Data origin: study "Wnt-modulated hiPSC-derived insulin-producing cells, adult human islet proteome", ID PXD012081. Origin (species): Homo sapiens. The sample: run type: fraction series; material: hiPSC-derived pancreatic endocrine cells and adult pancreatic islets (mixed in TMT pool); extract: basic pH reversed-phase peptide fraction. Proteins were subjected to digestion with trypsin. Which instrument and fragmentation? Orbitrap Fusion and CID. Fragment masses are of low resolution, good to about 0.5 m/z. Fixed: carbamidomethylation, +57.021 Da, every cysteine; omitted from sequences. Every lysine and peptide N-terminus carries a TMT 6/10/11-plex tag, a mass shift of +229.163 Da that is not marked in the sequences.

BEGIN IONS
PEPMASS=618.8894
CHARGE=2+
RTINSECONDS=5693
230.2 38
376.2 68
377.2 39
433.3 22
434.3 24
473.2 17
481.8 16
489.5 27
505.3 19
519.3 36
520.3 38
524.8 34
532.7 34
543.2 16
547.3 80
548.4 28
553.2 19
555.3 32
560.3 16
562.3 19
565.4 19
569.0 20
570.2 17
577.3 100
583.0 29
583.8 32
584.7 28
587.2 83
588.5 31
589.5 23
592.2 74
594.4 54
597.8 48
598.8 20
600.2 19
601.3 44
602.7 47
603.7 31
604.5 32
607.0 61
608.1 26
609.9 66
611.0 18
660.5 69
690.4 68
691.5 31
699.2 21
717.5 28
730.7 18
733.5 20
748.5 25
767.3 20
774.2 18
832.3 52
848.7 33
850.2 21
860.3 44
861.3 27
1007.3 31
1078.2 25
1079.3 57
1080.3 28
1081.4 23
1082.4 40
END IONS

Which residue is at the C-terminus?
Residue: lysine (K).

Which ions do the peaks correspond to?
577.3 -> y4; 547.3 -> b3; 660.5 -> b4; 376.2 -> y1; 690.4 -> y5; 609.9 -> precursor-H2O^2; 860.3 -> y7; 520.3 -> y3; 519.3 -> a3; 691.5 -> y5 13C; 548.4 -> b3 13C; 717.5 -> b5; 861.3 -> y7 13C; 434.3 -> b2

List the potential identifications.
FGLLGGSK
P(correct): 99%

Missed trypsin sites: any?
No missed cleavages.

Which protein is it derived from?
1-acyl-sn-glycerol-3-phosphate acyltransferase delta (AGPAT4, Q9NRZ5), residues 112 to 119.

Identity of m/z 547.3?
The peak at m/z 547.3 is the ion b3, which here means the first 3 residues (FGL), charge 1+.